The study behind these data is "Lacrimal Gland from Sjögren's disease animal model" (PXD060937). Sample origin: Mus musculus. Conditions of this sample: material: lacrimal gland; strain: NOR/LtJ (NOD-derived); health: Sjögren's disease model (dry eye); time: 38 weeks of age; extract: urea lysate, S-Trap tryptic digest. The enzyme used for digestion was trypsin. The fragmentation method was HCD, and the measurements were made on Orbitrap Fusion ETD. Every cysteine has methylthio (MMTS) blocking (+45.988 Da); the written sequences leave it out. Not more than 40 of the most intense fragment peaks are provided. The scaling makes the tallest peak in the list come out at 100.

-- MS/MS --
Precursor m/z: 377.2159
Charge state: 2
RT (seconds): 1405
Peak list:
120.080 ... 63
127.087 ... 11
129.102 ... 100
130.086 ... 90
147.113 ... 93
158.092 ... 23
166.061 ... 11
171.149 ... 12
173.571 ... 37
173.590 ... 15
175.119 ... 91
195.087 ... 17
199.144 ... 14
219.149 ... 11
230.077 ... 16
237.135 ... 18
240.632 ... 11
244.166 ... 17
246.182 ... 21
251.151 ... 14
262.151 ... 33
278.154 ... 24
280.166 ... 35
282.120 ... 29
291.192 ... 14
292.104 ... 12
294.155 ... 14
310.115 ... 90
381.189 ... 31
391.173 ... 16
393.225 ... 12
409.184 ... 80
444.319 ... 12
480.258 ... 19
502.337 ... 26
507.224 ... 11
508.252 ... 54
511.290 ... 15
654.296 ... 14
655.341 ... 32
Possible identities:
  VHGDVVK (confidence 98%)
Modified residues: none; Chemical formula: C33H56N10O10; Intensity explained: 50%; Cleavages seen: 5 of 6; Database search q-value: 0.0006; From protein: Inositol 1,4,5-trisphosphate-gated calcium channel ITPR3 (Itpr3, P70227); Measured neutral mass: 752.417 Da; Residues whose order the peaks leave open: V1-H2
Peak annotations:
129.102 y1-H2O
130.086 y1-NH3
147.113 y1
237.135 b2
246.182 y2
294.155 b3
310.115 internal HGD
381.189 a4
391.173 b4-H2O
409.184 b4
480.258 a5
508.252 b5